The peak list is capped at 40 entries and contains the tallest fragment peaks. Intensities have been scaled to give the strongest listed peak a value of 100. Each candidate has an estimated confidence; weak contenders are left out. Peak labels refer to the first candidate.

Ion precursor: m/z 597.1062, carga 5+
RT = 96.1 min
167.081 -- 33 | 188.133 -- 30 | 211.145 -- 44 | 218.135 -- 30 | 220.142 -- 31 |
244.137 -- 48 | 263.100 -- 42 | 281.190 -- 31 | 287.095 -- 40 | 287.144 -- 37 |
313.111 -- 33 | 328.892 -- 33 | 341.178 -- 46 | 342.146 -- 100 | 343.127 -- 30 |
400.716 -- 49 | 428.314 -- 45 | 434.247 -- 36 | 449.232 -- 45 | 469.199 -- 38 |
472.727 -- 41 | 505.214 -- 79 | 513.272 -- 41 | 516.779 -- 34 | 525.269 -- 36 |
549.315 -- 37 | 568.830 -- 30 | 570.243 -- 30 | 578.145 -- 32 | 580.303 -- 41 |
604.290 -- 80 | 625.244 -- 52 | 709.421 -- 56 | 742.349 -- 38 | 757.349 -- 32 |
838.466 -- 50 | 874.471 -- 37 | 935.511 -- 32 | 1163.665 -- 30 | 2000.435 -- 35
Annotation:
709.421	y_6
838.466	y_7
505.214	b_4
604.290	b_5
Best match: GHFYVFDVLDQDGNIVNPLEIQAHLK, 60%; or something unlisted, 40%

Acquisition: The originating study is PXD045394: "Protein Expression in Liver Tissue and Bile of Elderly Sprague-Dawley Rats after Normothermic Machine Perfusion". The origin of the sample is Rattus norvegicus. Conditions of this sample: strain: Sprague-Dawley; material: liver tissue. The protease here was trypsin. Instrument of acquisition: impact II.